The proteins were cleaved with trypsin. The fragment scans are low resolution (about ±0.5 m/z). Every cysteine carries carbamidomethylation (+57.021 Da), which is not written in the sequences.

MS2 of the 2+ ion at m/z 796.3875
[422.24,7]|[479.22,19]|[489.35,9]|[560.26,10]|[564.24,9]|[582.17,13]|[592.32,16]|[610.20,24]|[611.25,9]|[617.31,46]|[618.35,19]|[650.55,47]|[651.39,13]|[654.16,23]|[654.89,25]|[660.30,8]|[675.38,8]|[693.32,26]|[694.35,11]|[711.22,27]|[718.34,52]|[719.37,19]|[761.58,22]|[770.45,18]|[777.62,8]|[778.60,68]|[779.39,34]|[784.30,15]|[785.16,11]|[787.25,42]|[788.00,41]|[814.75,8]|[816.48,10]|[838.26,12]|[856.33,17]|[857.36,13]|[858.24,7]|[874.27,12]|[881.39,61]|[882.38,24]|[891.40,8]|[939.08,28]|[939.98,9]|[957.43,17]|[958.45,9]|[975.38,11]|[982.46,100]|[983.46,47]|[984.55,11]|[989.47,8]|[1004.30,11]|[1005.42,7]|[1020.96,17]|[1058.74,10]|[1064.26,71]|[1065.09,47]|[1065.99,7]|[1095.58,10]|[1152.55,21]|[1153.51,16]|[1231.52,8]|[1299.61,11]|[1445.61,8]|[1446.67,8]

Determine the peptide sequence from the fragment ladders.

Neutral precursor mass: 1590.760 Da, from m/z 796.3875 at charge 2+.

In the y series, reading runs from the C-terminus and begins at water plus a proton (19.018):
y? 489.35: +470.33 = a stretch of undetermined residues
y? 560.26: +70.91 = A
y? 617.31: +57.05 = G
y? 718.34: +101.03 = T
y? 881.39: +163.05 = Y
y? 982.46: +101.07 = T
y? 1095.58: +113.12 = L/I
y? 1152.55: +56.97 = G
y? 1299.61: +147.06 = F
Mass difference, last y ion to MH+: 292.16 = tentatively E + Y, order unknown

b ladder, read from the N-terminal end, beginning with a proton (1.007):
b? 610.20: +609.19 = a stretch of undetermined residues
b? 711.22: +101.02 = T
b? 874.27: +163.05 = Y
b? 975.38: +101.11 = T
b? 1231.52: +256.14 = tentatively K/Q + K/Q
b? 1445.61: +214.09 = tentatively D + V, or L/I + T, order unknown
What is left from the last b ion to MH+ less water: 128.15 = K/Q

Across the two ladders, b 1231.52 to the complement of y 489.35: 128.09 = K/Q

The steps fix [gap 292.16]FGLTYTGA(K/Q)[gap 214.09](K/Q), where a mass stands for residues that they leave open. Each L may be isoleucine.

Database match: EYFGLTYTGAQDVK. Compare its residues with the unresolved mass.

EY accounts for the 292.16 gap (calc. 292.106).
DV accounts for the 214.09 gap (calc. 214.095).
Calculated mass 1590.757 Da; observed 1590.760 Da.

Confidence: near certain
Fragment annotation: 422.24: b3-H2O, 479.22: b4-H2O, 489.35: y4, 560.26: y5, 582.17: a5, 592.32: b5-H2O, 610.20: b5, 611.25: b5 iso1, 617.31: y6, 618.35: y6 iso1, 650.55: y12++, 693.32: b6-H2O, 694.35: b6-H2O iso1, 711.22: b6, 718.34: y7, 719.37: y7 iso1, 787.25: prec-H2O++, 856.33: b7-H2O, 874.27: b7, 881.39: y8, 882.38: y8 iso1, 957.43: b8-H2O, 958.45: b8-H2O iso1, 975.38: b8, 982.46: y9, 983.46: y9 iso1, 1095.58: y10, 1152.55: y11, 1153.51: y11 iso1, 1231.52: b11, 1299.61: y12, 1445.61: b13, 1446.67: b13 iso1